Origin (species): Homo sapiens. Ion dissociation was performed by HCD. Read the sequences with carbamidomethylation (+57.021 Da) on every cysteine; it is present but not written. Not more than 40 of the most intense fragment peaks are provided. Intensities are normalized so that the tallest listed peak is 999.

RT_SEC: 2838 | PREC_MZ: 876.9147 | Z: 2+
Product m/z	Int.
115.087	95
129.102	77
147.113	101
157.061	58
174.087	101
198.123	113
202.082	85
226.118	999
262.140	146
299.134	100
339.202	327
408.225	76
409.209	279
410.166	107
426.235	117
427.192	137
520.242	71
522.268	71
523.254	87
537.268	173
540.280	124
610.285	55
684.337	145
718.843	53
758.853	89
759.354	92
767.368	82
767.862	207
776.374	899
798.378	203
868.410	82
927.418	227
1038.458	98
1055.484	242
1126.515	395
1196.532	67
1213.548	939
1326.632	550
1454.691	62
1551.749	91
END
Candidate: NSPQLSAQENFQFDK
Match confidence: 99%
Precursor error: +1.9 ppm; Share of listed intensity explained: 94%; Bonds covered: 13 of 14; Protein's organism: Homo sapiens
Marked peaks: y1-H2O at 129.102, y1 at 147.113, a2 at 174.087, int. PQ-CO at 198.123, b2 at 202.082, int. PQ at 226.118, y2 at 262.140, b3 at 299.134, int. PQL at 339.202, y3 at 409.209, b4-NH3 at 410.166, int. SPQL at 426.235, b4 at 427.192, y4-NH3 at 520.242, b5-H2O at 522.268, b5-NH3 at 523.254, y4 at 537.268, b5 at 540.280, b6-NH3 at 610.285, y5 at 684.337, y12-H2O(2+) at 718.843, y13-H2O(2+) at 767.368, y13-NH3(2+) at 767.862, y13(2+) at 776.374, y6 at 798.378, y7 at 927.418, y8-NH3 at 1038.458, y8 at 1055.484, y9 at 1126.515, y10-NH3 at 1196.532, y10 at 1213.548, y11 at 1326.632, y12 at 1454.691, y13 at 1551.749